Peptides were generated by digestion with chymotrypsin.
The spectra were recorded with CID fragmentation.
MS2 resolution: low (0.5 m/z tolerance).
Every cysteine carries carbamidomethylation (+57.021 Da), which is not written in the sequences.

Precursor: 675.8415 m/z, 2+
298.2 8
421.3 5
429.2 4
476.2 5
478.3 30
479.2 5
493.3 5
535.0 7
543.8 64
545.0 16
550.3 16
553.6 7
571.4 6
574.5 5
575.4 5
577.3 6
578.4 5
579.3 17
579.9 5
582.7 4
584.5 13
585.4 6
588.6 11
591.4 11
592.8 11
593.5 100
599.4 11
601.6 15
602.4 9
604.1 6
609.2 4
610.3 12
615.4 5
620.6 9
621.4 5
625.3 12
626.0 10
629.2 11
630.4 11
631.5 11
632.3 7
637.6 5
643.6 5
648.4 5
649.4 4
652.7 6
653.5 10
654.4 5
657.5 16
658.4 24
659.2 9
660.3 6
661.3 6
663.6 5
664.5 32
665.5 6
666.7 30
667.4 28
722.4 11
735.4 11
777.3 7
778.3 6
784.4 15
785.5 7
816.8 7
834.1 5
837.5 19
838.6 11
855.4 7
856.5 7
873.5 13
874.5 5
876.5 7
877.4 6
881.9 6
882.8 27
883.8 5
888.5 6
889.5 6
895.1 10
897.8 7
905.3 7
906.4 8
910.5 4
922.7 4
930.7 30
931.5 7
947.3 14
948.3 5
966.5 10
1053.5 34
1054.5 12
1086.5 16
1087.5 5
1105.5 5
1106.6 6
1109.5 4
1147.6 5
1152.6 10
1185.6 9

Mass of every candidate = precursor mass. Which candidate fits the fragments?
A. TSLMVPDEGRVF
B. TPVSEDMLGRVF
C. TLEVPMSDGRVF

B
The b and y ions that match come to 11 for A, 18 for B and 9 for C.

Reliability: high
What each peak is: 593.5 (b11^2), 543.8 (b10^2), 1053.5 (y9), 478.3 (y4), 666.7 (precursor-H2O^2), 837.5 (y7), 1086.5 (b10), 873.5 (b8), 625.3 (y11^2), 1054.5 (y9 M+1), 591.4 (y5), 629.2 (b6), 838.6 (y7 M+1), 722.4 (y6), 1152.6 (y10), 966.5 (y8), 1185.6 (b11), 298.2 (b3), 855.4 (b8-H2O), 1087.5 (b10 M+1), 874.5 (b8 M+1), 421.3 (y3), 479.2 (y4 M+1)